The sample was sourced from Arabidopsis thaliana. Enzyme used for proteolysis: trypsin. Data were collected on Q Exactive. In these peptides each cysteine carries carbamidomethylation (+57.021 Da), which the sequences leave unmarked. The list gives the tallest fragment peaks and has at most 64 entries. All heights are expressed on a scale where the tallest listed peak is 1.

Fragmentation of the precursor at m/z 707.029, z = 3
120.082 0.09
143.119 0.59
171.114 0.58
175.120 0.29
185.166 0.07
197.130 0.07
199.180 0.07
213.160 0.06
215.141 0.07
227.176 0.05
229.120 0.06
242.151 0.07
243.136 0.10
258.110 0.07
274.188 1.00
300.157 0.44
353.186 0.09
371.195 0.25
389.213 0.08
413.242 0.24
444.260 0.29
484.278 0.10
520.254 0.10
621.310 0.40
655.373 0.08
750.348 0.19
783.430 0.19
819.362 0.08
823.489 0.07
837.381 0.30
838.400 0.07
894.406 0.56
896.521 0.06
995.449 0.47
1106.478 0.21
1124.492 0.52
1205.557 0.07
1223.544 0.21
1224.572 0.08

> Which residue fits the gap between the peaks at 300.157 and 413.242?
It works out to 113.085, which fits leucine or isoleucine (L/I) (residue mass 113.084).

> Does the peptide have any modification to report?
None to report.

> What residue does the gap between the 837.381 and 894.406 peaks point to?
Spacing 57.025 -> glycine (G), residue mass 57.021.

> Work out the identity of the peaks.
143.119  a2+
171.114  b2+
175.120  y1+
185.166  int. LV-CO
199.180  int. IL-CO
213.160  int. LV
215.141  int. EI-CO
227.176  int. IL
229.120  int. VE
242.151  int. QL
243.136  int. EI
258.110  int. EQ
274.188  y2+
300.157  b3+
353.186  int. LEQ-H2O
371.195  int. LEQ
389.213  y3+
413.242  b4+
484.278  int. ILEQ
520.254  y4+
621.310  y5+
655.373  b6+
750.348  y6+
783.430  b7+
819.362  y7-H2O+
837.381  y7+
894.406  y8+
896.521  b8+
995.449  y9+
1106.478  y10-H2O+
1124.492  y10+
1205.557  y11-H2O+
1223.544  y11+

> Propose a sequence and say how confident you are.
1. AVEILEQLVETGSETMDVR [99%]

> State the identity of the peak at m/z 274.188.
The peak at m/z 274.188 is the ion y2+, which here means the last 2 residues (VR), charge 1+.